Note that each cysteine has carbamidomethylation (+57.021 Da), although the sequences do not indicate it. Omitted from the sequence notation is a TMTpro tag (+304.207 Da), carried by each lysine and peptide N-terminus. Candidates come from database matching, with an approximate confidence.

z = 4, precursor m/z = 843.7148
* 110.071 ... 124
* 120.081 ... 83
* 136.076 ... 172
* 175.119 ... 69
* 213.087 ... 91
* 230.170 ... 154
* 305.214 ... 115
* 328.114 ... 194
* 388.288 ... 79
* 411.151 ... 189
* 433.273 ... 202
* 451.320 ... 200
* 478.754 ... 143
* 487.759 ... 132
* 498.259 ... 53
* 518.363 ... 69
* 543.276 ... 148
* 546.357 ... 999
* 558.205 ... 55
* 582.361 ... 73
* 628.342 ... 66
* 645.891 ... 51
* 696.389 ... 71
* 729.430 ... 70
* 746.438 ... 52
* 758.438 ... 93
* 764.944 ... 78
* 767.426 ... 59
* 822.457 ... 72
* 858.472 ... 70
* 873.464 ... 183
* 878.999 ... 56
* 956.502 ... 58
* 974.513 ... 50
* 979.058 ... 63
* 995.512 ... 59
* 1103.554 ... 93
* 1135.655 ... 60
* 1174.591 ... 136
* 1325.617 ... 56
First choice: GALPDDTEALQSLIDTHKEFMK
Match confidence: 0.99
PTMs: only the fixed ones
Formula: C131[13C]21H246N30[15N]6O46S
Theoretical neutral mass: 3370.8264 Da
Cleavages seen: 16 of 21
Protein match: Microtubule-actin cross-linking factor 1, isoforms 6/7 (MACF1, O94854)
Stretches of unproven order: G1-A2, P4-D5, L10-Q11, S12-L13, T16-H17
Explained peaks:
110.071	immonium H
120.081	immonium F
213.087	int PD
305.214	tag ion
328.114	int PDD
433.273	b2
451.320	y1
518.363	a3
546.357	b3
558.205	int PDDTE
582.361	y2
645.891	y5^2
729.430	y3
758.438	b5
764.944	y7^2
822.457	y8^2
858.472	y4
873.464	b6
878.999	y9^2
956.502	b7-18
974.513	b7
979.058	y11^2
1103.554	b8
1174.591	b9

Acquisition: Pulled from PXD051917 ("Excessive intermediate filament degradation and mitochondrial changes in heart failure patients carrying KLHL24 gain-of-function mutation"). Sample species: Homo sapiens. Proteolysis: trypsin. Instrument used: Orbitrap Exploris 480. Fragmentation used: HCD.